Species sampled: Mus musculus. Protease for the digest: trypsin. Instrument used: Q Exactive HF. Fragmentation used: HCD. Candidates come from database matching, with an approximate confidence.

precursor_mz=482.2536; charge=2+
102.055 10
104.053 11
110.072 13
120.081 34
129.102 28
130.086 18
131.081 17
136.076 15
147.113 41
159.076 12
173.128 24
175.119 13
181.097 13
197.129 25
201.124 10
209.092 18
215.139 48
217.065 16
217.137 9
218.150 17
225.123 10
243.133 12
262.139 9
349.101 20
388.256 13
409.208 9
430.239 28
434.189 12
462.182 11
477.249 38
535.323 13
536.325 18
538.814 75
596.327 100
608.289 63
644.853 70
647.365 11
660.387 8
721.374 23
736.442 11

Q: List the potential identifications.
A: ELIMCNIK, near certain, 99%

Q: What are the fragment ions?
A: 147.113 is y1; 477.249 is y4; 608.289 is y5; 721.374 is y6; 243.133 is b2; 129.102 is y1-H2O; 130.086 is y1-NH3; 225.123 is b2-H2O; 102.055 is a1; 215.139 is a2; 349.101 is internal MCN; 462.182 is internal IMCN; 104.053 is imm(M)

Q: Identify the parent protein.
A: Intersectin-1 (Itsn1, Q9Z0R4), residues 1280 to 1287.